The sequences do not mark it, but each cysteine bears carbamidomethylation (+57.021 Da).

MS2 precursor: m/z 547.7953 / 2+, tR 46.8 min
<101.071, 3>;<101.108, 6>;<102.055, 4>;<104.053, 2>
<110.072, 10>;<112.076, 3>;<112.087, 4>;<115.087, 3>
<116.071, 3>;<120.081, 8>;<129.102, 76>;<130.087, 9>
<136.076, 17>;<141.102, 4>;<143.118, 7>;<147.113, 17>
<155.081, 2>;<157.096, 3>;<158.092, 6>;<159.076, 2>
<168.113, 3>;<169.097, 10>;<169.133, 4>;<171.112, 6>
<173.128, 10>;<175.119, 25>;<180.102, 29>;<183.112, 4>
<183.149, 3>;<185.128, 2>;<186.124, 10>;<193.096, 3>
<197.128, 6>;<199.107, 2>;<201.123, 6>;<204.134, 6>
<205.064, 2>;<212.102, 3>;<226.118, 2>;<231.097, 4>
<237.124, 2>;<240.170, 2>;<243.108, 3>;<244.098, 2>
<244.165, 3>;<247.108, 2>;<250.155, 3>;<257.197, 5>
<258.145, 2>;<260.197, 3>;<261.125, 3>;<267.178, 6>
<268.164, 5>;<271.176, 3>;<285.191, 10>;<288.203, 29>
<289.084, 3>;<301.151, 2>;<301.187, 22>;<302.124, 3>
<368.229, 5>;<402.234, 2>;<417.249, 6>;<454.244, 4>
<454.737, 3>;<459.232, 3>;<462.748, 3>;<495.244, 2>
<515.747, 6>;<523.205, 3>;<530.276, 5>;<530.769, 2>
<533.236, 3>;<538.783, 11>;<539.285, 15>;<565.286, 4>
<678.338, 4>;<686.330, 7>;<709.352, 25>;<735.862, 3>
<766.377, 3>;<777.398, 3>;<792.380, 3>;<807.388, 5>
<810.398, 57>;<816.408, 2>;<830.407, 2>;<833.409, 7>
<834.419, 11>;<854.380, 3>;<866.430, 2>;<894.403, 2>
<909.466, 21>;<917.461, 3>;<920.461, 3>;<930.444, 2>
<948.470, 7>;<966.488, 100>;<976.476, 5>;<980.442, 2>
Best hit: KGVTYEELR (prob. 99%)
Mods: none
Calculated monoisotopic mass: 1093.5768 Da
Mass error: -0.7 ppm
Explained intensity: 61%
Bond coverage: 7 of 8
Protein: OCIA domain-containing protein 1 (Ociad1, Q9CRD0)
Position in protein: 197-205
Measured neutral mass: 1093.576 Da
Identified fragments: 101.108 a1 | 102.055 Imm-E | 112.087 Imm-R-NH3 | 129.102 internal-GV-CO | 136.076 Imm-Y | 157.096 internal-GV | 158.092 y1-NH3 | 168.113 b2-H2O | 169.097 b2-NH3 | 173.128 internal-VT-CO | 175.119 y1 | 183.112 internal-VT-H2O | 186.124 b2 | 201.123 internal-VT | 257.197 a3 | 258.145 internal-GVT | 267.178 b3-H2O | 268.164 b3-NH3 | 271.176 y2-NH3 | 285.191 b3 | 288.203 y2 | 368.229 b4-H2O | 417.249 y3 | 523.205 internal-TYEE | 539.285 precursor-NH3^2 | 709.352 y5 | 807.388 b7 | 810.398 y6 | 909.466 y7 | 948.470 y8-H2O | 966.488 y8

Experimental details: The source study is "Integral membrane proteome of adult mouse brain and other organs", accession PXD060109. Derived from Mus musculus. Sample conditions: genotype: wild type; material: intestine; extract: integral membrane fraction (carbonate-extracted); time: adult. For digestion, trypsin was used.